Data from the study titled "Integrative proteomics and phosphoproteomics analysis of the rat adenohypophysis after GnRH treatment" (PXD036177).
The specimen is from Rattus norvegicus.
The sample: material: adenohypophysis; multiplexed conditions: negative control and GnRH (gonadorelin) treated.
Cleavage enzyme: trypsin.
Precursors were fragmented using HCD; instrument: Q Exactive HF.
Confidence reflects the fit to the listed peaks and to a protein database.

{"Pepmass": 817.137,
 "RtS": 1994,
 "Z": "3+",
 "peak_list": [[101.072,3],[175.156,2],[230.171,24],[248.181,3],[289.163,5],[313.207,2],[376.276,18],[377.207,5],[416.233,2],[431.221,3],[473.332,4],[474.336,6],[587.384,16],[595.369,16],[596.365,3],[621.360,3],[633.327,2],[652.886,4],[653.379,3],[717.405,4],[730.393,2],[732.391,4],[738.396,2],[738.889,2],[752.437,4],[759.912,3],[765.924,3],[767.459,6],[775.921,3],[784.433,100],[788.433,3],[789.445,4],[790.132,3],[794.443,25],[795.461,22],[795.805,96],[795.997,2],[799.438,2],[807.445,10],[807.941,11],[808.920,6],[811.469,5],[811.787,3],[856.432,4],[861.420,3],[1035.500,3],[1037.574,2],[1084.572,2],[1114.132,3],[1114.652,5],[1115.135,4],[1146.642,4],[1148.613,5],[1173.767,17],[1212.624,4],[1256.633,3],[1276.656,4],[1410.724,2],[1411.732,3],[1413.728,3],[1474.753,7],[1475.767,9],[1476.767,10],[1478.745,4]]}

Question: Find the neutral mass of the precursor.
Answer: Evaluating 3 × (m/z − 1.00728) gives 2448.389 Da.

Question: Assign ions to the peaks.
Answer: 376.276 y1 +K(tmt); 474.336 y4^2 +TLK(tmt); 1173.767 y6 +PE; 587.384 y6^2; 377.207 b1 +(tmt)-M(ox); 633.327 b3 +QQ; 732.391 b4 +V; 861.420 b5 +E; 1035.500 b7 +SS; 1276.656 b9 +LQ; 1037.574 b14^2; 795.805 parent-64^3; 811.469 parent-17^3; 101.072 imm Q; 230.171 whole tag

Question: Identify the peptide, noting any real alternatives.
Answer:
  (tmt)-M(ox)QQVESSLQPETLK(tmt)K(tmt) - 0.99

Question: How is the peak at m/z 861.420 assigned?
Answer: The ion at m/z 861.420 is b5, corresponding to the first 5 residues (MQQVE), charge 1+.